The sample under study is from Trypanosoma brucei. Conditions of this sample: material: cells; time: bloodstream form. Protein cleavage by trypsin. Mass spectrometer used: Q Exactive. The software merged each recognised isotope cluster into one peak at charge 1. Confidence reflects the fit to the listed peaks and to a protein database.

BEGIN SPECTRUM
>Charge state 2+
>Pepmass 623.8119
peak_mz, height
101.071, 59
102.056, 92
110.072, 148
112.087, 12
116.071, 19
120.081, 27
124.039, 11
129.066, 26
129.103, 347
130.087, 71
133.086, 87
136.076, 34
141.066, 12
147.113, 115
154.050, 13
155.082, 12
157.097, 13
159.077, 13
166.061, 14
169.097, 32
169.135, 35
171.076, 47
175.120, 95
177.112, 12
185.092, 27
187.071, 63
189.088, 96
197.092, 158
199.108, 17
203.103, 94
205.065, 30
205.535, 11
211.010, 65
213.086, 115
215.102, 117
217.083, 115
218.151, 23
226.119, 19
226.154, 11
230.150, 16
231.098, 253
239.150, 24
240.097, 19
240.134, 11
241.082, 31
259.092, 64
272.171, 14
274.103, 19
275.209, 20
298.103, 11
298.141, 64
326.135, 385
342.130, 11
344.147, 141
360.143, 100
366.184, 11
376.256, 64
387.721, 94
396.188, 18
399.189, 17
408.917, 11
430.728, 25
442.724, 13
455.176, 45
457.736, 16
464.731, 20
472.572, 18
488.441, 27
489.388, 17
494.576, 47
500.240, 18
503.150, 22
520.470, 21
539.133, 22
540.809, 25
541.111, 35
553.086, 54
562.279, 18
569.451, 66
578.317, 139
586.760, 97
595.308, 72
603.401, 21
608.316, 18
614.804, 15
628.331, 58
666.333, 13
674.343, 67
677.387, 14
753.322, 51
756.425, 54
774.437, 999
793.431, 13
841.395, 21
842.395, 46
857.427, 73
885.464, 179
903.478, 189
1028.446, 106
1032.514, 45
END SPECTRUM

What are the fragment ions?
102.056  immonium E
129.103  y_1-H2O
130.087  y_1-NH3
147.113  y_1
189.088  int(DT-CO)
197.092  b_2-H2O
203.103  int(TE-CO)
213.086  int(TE-H2O)
215.102  b_2
217.083  int(DT)
230.150  int(TK)
231.098  int(TE)
241.082  int(EE-H2O)
259.092  int(EE)
275.209  y_2
326.135  b_3-H2O
342.130  int(TEE-H2O)
344.147  b_3
360.143  int(TEE)
376.256  y_3
387.721  y_7 2+
399.189  int(PVSD)
455.176  b_4-H2O
578.317  y_5
614.804  precursor-H2O 2+
628.331  int(PVSDTK)
677.387  y_6
756.425  y_7-H2O
774.437  y_7
885.464  y_8-H2O
903.478  y_8
1032.514  y_9

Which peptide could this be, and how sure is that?
#1 [Acetyl]-ATEEPVSDTKK: 0.99

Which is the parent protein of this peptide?
Abnormal spindle-like microcephaly-associated protein ASH domain-containing protein (Tb06.3D8.330, Q583U1), residues 2 to 12.

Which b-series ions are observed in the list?
b2 and b3.

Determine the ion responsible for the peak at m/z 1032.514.
m/z 1032.514 is assigned as y_9, that is, the last 9 residues (EEPVSDTKK), charge 1+.